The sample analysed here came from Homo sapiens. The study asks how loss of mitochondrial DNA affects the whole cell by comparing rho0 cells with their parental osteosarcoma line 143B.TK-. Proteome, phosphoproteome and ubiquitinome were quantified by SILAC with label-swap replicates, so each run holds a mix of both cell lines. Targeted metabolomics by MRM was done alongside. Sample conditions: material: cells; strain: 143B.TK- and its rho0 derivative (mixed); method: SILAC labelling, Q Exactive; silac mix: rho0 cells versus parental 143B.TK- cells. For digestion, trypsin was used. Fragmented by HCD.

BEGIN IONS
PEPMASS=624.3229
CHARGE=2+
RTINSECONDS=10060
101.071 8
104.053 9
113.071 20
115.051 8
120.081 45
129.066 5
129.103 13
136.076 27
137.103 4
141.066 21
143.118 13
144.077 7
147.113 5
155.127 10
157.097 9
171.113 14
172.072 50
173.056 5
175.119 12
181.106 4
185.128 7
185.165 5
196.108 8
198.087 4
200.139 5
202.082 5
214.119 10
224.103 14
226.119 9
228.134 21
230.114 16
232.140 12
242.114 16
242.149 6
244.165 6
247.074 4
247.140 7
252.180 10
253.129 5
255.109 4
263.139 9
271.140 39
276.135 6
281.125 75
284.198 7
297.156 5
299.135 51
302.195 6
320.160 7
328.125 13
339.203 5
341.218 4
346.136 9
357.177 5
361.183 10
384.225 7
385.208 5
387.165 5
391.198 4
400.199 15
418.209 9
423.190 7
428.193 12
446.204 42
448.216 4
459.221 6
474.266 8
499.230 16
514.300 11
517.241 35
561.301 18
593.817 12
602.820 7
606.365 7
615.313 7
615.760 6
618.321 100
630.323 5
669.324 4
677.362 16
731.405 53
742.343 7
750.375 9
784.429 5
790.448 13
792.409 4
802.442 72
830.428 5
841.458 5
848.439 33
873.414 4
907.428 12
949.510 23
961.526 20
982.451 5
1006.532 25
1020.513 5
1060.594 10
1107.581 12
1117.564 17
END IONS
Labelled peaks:
y_1+ +R	175.12
y_2+ +G	232.14
y_3+ +E	361.18
y_4+ +I	474.27
y_5+ +S	561.30
y_6+ +G	618.32
y_7+ +L	731.41
y_8+ +A	802.44
y_9+ +F	949.51
y_10+ +G	1006.53
y_11+ +T	1107.58
b_1+ +[+43.0058]-P	141.07
b_2+ +T	242.11
b_3+ +G	299.14
b_4+ +F	446.20
b_5+ +A	517.24
b_6+ +L	630.32
y_8-H2O+	784.43
b_2-H2O+	224.10
b_3-H2O+	281.13
b_4-H2O+	428.19
b_5-H2O+	499.23
a_1+	113.07
a_2+	214.12
a_3+	271.14
a_4+	418.21
precursor-H2O++	615.31
int LG-CO	143.12
int LG	171.11
int AL	185.13
int ALG	242.15
int GFA	276.14
Imm-F	120.08
ID: [+43.0058]-PTGFALGSIEGR, probability 0.99
Modifications: carbamylation on the N-terminus
Elemental formula: C54H86N16O18
Calculated mass: 1246.6306 Da
Precursor mass error: +0.5 ppm
Bonds covered: 11 of 11
Source protein: mRNA export factor RAE1 (RAE1, P78406)
Species: Homo sapiens
Precursor neutral mass: 1246.631 Da